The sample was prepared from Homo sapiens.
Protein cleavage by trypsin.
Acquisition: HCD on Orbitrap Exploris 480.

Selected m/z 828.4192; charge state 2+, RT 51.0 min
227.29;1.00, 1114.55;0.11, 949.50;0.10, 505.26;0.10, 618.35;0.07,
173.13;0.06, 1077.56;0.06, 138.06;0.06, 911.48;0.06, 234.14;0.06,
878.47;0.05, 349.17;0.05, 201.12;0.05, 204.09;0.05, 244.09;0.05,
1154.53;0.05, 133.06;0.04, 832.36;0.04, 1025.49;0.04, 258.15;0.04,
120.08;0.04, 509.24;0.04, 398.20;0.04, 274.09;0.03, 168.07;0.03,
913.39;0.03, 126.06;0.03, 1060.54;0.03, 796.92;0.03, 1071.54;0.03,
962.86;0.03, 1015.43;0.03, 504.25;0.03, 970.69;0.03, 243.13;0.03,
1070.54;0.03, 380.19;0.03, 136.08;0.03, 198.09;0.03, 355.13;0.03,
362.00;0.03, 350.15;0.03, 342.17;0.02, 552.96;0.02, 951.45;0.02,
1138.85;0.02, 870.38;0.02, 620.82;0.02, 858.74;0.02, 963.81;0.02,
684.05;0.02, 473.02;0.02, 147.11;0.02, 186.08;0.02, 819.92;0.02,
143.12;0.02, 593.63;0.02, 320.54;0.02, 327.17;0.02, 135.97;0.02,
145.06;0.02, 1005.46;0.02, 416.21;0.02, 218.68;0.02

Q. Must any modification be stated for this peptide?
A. The answer is yes: oxidation on M9.

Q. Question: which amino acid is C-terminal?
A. Lysine (K).

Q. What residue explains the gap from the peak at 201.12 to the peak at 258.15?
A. With a residue mass of 57.02, glycine (G) matches the gap of 57.03.

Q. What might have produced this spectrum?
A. SLGSAYQAM[Oxidation]ILGVDSK (99%)

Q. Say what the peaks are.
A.
ion	m/z
immonium Y	136.08
y1	147.11
a2	173.13
b2	201.12
y2	234.14
b3	258.15
b4-H2O	327.17
y3	349.17
b5-H2O	398.20
b5	416.21
y5	505.26
y6	618.35
y11(2+)	620.82
y8	878.47
y9	949.50
y10-NH3	1060.54
y10	1077.56

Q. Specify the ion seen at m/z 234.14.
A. The ion observed at m/z 234.14 is y2. It represents the last 2 residues (SK), charge 1+.

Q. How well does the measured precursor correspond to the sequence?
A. Using the theoretical m/z of 828.4191, one obtains an error of +0.1 ppm.

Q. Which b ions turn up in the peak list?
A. b2, b3 and b5.